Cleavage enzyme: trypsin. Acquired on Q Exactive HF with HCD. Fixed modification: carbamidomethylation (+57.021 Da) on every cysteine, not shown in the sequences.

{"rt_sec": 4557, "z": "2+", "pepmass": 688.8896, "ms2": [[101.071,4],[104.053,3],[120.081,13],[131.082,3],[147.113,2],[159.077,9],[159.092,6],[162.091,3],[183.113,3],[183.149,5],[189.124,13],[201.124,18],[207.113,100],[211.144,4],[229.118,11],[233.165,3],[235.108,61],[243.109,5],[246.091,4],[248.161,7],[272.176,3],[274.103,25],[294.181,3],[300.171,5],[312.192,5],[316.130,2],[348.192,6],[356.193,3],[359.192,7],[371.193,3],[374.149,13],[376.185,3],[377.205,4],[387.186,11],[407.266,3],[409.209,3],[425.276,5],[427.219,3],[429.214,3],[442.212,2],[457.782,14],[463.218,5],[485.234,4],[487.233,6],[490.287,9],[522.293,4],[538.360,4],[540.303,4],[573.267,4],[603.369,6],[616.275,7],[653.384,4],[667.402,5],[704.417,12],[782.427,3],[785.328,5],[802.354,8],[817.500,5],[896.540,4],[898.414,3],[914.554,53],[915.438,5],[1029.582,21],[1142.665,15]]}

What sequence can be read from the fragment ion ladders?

Precursor neutral mass is 1375.765 Da (m/z 688.8896, charge state 2+).

y series, C-terminal end first, starting from the mass of water plus a proton (19.018):
y1 147.113: +128.095 = K
y2 248.161: +101.048 = T
y3 377.205: +129.044 = E
y4 490.287: +113.082 = L/I
y5 603.369: +113.082 = L/I
y6 704.417: +101.048 = T
y7 817.500: +113.083 = L/I
y8 914.554: +97.054 = P
y9 1029.582: +115.028 = D
y10 1142.665: +113.083 = L/I
Remaining mass between the last y ion and MH+: 234.11 = a mass that would fit A + Y, or F + S, or H + P

Series: b; read from: N-terminus; start: a proton (1.007):
b2 235.108: +234.101 = a mass that would fit A + Y, or F + S, or H + P
b3 348.192: +113.084 = L/I
b4 463.218: +115.026 = D

From these steps alone: {234.101}LDPLTLLETK. Each L may be isoleucine.

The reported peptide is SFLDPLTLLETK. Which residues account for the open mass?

- SF: calculated 234.100, observed 234.101
The peptide's calculated mass is 1375.760 Da.

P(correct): 0.99
Assigned peaks:
- imm F, 120.081
- y1, 147.113
- PL-CO internal, 183.149
- LD-CO internal, 201.124
- a2, 207.113
- PL internal, 211.144
- LD internal, 229.118
- b2, 235.108
- y2, 248.161
- PLT-H2O internal, 294.181
- PLT internal, 312.192
- b3, 348.192
- y3-H2O, 359.192
- FLD internal, 376.185
- y3, 377.205
- PLTL internal, 425.276
- DPLT internal, 427.219
- y8++, 457.782
- b4, 463.218
- y4, 490.287
- PLTLL internal, 538.360
- y5, 603.369
- PLTLLE internal, 667.402
- y6, 704.417
- y7, 817.500
- y8-H2O, 896.540
- y8, 914.554
- y9, 1029.582
- y10, 1142.665